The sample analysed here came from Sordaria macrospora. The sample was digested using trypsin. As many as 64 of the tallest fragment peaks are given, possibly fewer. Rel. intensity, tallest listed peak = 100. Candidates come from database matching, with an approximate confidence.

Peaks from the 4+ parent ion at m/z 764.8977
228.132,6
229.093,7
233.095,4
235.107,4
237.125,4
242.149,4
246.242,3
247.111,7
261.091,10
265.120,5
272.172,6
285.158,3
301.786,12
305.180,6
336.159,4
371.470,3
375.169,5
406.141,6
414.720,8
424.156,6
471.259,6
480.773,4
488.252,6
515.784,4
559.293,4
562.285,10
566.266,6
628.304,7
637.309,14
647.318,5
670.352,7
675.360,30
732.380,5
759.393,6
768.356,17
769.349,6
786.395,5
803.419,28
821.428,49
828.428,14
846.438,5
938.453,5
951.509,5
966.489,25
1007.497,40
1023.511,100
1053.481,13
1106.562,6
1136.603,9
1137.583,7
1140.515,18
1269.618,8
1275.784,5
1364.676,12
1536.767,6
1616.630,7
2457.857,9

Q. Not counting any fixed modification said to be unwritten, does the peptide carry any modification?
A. Yes, the peptide has oxidation on M2.

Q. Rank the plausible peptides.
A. VM[Oxidation]QIASLSLAEVTYAVGGNIGYQIQESAK
Match confidence: near certain

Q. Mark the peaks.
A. 305.180 (y3), 562.285 (y5), 675.360 (y6), 803.419 (y7), 966.489 (y8), 1023.511 (y9), 1136.603 (y10), 1364.676 (y13), 732.380 (y14^2), 247.111 (b2), 375.169 (b3), 488.252 (b4), 559.293 (b5), 759.393 (b7), 846.438 (b8), 786.395 (y7-17), 628.304 (b6-18), 828.428 (b8-18), 228.132 (internal-NI), 229.093 (internal-GGN), 235.107 (internal-YA), 237.125 (internal-TY-28), 242.149 (internal-QI), 265.120 (internal-TY)

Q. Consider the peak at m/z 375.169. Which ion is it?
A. Ion b3 is the peak at m/z 375.169: the first 3 residues (VMQ), charge 1+.

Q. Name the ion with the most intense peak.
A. The peak at m/z 1023.511 is the ion y9, which here means the last 9 residues (GYQIQESAK), charge 1+.

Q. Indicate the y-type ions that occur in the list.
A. y3, y5, y6, y7, y8, y9, y10, y13 and y14.

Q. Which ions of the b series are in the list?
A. b2, b3, b4, b5, b7 and b8.